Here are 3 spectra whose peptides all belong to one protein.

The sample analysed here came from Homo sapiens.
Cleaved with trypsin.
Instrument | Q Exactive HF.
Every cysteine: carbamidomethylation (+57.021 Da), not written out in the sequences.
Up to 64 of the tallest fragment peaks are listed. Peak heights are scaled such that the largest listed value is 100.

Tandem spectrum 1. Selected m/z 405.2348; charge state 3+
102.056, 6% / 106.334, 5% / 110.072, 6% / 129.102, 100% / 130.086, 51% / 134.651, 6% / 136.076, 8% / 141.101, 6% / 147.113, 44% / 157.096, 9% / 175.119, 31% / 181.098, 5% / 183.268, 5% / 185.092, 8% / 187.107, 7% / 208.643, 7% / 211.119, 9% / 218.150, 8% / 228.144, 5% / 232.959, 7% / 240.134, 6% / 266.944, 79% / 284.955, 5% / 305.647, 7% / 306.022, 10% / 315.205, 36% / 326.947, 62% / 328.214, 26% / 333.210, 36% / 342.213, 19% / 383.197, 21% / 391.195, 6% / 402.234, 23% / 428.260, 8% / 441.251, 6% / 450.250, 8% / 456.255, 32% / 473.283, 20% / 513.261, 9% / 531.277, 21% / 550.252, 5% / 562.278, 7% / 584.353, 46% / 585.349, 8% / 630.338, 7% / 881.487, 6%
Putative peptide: ARVEKVESPAK - 99%
Identified fragments: 102.056 imm. E, 129.102 y1-H2O+, 130.086 y1-NH3+, 147.113 y1+, 157.096 SP-CO internal, 185.092 SP internal, 211.119 b2-NH3+, 218.150 y2+, 228.144 b2+, 315.205 y3+, 333.210 b6-H2O++, 342.213 b6++, 402.234 y4+, 428.260 a4+, 441.251 b8-H2O++, 450.250 b8++, 456.255 b4+, 513.261 y5-H2O+, 531.277 y5+, 584.353 b5+, 630.338 y6+, 881.487 b8-H2O+

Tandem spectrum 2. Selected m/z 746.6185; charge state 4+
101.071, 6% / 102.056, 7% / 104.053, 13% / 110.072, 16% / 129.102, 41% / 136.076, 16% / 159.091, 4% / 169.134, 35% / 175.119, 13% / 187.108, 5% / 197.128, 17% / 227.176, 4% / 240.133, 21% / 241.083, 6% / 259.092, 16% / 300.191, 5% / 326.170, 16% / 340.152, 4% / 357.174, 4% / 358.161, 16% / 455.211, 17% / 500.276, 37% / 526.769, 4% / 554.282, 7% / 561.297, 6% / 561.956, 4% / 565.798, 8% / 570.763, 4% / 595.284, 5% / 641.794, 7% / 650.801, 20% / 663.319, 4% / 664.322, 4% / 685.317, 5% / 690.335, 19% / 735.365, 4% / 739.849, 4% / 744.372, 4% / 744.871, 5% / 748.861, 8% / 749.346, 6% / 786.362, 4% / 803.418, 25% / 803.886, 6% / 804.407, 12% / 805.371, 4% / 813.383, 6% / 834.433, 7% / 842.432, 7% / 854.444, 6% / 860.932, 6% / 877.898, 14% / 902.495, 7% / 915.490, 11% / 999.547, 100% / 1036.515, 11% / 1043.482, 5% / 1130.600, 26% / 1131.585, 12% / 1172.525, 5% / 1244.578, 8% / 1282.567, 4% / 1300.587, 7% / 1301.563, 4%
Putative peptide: EKVWAHYEEQPVEEVMPVLEEKER - 98%
Identified fragments: 101.071 imm. Q, 102.056 a1+, 104.053 imm. M, 110.072 imm. H, 136.076 imm. Y, 159.091 imm. W, 169.134 PV-CO internal, 175.119 y1+, 197.128 PV internal, 240.133 b2-H2O+, 241.083 EE-H2O internal, 259.092 EE internal, 326.170 PVE internal, 340.152 VEE-H2O internal, 358.161 VEE internal, 455.211 PVEE internal, 500.276 y8++, 554.282 PVEEV internal, 561.297 y4+, 561.956 y14+++, 565.798 y9++, 641.794 b10-H2O++, 650.801 b10++, 685.317 PVEEVM internal, 690.335 y5+, 735.365 y12-H2O++, 739.849 b12-H2O++, 744.372 y12++, 744.871 y12++ M+1, 748.861 b12++, 803.418 y6+, 813.383 b13++, 842.432 y14++, 877.898 b14++, 902.495 y7+, 999.547 y8+, 1043.482 b8+, 1130.600 y9+, 1172.525 b9+, 1282.567 b10-H2O+, 1300.587 b10+

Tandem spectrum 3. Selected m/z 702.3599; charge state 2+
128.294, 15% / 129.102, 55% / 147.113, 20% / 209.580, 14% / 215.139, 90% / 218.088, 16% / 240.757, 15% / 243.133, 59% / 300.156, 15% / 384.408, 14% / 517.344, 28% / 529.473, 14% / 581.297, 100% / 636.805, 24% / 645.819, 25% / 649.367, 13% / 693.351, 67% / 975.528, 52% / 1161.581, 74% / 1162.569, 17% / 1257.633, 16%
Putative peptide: LEGENTQDKNKK - 99%
Identified fragments: 129.102 y1-H2O+, 147.113 y1+, 215.139 a2+, 243.133 b2+, 300.156 b3+, 517.344 y4+, 581.297 y10++, 636.805 y11-H2O++, 645.819 y11++, 693.351 parent-H2O++, 975.528 y8+, 1161.581 y10+

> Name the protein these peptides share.
Staphylococcal nuclease domain-containing protein 1 (SND1, Q7KZF4).

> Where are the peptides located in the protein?
LEGENTQDKNKK (378-389), EKVWAHYEEQPVEEVMPVLEEKER (655-678), ARVEKVESPAK (748-758).

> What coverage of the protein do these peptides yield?
The peptides include 47 of the 910 residues of the protein (5%).